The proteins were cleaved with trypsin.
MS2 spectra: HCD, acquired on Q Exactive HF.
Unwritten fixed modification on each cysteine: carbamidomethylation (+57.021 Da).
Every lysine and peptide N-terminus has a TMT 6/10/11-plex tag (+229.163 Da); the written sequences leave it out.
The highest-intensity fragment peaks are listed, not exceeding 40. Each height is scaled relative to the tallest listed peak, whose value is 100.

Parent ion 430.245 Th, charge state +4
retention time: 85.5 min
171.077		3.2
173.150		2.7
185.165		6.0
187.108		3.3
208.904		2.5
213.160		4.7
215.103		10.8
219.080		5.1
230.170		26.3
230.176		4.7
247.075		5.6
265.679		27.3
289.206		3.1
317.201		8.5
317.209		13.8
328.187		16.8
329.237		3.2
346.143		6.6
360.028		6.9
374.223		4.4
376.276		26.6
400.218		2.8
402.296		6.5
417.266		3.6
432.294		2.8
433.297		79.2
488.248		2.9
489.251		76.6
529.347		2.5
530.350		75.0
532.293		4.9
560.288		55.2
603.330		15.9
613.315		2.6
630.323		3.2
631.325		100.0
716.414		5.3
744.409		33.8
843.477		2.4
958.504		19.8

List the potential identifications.
1) SGDAAIVDMVPGK [99%]

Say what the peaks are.
376.276 y1, 433.297 y2, 530.350 y3, 265.679 y3^2, 317.201 b1, 374.223 b2, 489.251 b3, 560.288 b4, 631.325 b5, 744.409 b6, 843.477 b7, 958.504 b8, 613.315 b5-18, 289.206 a1, 532.293 a4, 603.330 a5, 716.414 a6, 185.165 IV-28 internal, 187.108 VD-28 internal, 213.160 IV internal, 215.103 VD internal, 219.080 DM-28 internal, 247.075 DM internal, 328.187 IVD internal, 346.143 VDM internal, 230.170 whole tag

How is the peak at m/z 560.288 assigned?
The peak at m/z 560.288 comes from b4, that is, the first 4 residues (SGDA), charge 1+.

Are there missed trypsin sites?
No, none.